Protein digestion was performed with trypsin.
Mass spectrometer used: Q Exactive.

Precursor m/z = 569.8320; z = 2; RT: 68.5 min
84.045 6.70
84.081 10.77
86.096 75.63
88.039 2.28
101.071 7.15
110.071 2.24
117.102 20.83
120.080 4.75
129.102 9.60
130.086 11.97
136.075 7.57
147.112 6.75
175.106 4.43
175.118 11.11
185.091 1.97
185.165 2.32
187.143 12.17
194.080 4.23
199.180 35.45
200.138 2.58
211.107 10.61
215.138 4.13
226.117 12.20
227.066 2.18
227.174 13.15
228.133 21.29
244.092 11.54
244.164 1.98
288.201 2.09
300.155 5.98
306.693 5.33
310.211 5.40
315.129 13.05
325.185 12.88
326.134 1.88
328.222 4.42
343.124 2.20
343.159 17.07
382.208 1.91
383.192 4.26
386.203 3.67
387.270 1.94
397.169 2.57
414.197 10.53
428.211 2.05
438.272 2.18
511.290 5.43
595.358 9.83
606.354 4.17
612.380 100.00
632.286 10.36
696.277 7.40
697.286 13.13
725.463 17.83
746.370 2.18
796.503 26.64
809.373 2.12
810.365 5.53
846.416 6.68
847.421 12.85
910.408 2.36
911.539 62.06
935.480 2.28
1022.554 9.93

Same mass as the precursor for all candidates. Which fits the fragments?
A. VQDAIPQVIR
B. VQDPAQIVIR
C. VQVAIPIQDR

A
b and y ions matched to peaks: 10 for A, 7 for B and 3 for C.

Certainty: near certain, 99%
Ion assignments:
84.045: Q-NH3 immonium
86.096: L/I immonium
88.039: D immonium
101.071: Q immonium
175.118: y1
200.138: a2
211.107: b2-NH3
226.117: int. PQ
228.133: b2
244.092: int. QD
288.201: y2
300.155: int. DAI
306.693: y5 2+
315.129: int. QDA
325.185: int. PQV
326.134: b3-NH3
343.159: b3
386.203: a4
387.270: y3
397.169: b4-NH3
414.197: b4
428.211: int. QDAI
438.272: int. IPQV
511.290: y9-H2O 2+
595.358: y5-NH3
612.380: y5
725.463: y6
796.503: y7
1022.554: y9-NH3